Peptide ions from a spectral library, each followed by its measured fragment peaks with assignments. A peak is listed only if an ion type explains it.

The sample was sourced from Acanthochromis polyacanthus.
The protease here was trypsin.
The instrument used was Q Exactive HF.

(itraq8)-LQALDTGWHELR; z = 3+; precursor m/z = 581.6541
	101.071(44) Imm-Q
	110.072(100) Imm-H
	112.087(4) Imm-R-17
	157.134(13) int(AL-28)
	158.093(9) y1-17
	159.077(6) int(TG)
	159.091(79) Imm-W
	172.108(4) int(QA-28)
	175.119(61) y1
	185.129(6) int(AL)
	200.103(4) int(QA)
	229.118(14) int(LD)
	267.109(13) int(HE)
	277.654(4) y4^2+
	288.203(55) y2
	300.156(4) int(ALD)
	390.298(6) a1
	417.243(28) y3
	418.294(97) b1
	510.209(4) int(GWHE)
	518.359(11) a2
	537.276(4) y4-17
	546.352(83) b2
	554.304(56) y4
	589.396(4) a3
	600.364(4) b3-17
	617.391(58) b3
	730.475(4) b4
	740.384(18) y5
	797.403(35) y6
	845.498(15) b5
	881.432(5) y7-17
	898.452(40) y7
	995.468(7) y8-18
	1013.483(35) y8
	1126.558(6) y9
	1197.595(7) y10
Chance of being right: 99%

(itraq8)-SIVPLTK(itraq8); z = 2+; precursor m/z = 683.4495
	305.210(63) cleaved tag
	312.191(7) int(PLT)
	364.249(6) a1
	392.242(71) b1
	451.316(100) y1
	477.335(20) a2
	487.317(27) b2-18
	505.327(71) b2
	552.365(26) y2
	576.404(17) a3
	586.385(7) b3-18
	604.397(89) b3
	762.505(89) y4
	843.549(8) y5-18
	861.579(14) y5
	974.655(6) y6
Chance of being right: 95%

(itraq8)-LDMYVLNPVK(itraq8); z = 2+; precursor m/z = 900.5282
	104.053(5) Imm-M
	136.076(7) Imm-Y
	305.210(35) cleaved tag
	311.171(2) int(NPV)
	390.299(11) a1
	410.139(2) int(DMY)
	418.294(56) b1
	451.316(100) y1
	533.321(85) b2
	550.391(6) y2
	636.374(6) a3
	647.437(65) y3
	664.362(32) b3
	744.461(2) y4-17
	761.478(20) y4
	799.428(11) a4
	827.425(47) b4
	874.564(13) y5
	926.494(47) b5
	973.636(6) y6
	1039.579(24) b6
	1136.700(6) y7
	1153.623(32) b7
	1250.688(2) b8
	1267.747(7) y8
	1349.755(4) b9
	1350.753(4) b9 isotope
Chance of being right: 99%

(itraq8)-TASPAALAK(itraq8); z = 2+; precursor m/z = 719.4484
	240.135(18) int(PAA)
	305.210(87) cleaved tag
	406.258(69) b1
	449.307(11) a2
	451.316(100) y1
	459.290(21) b2-18
	477.296(49) b2
	522.353(52) y2
	536.343(19) a3
	546.314(42) b3-18
	564.328(86) b3
	635.438(24) y3
	706.484(16) y4
	732.409(21) b5
	803.457(51) b6
	874.568(63) y6
	916.539(30) b7
	961.603(28) y7
	987.582(28) b8
	1032.621(19) y8
Chance of being right: 99%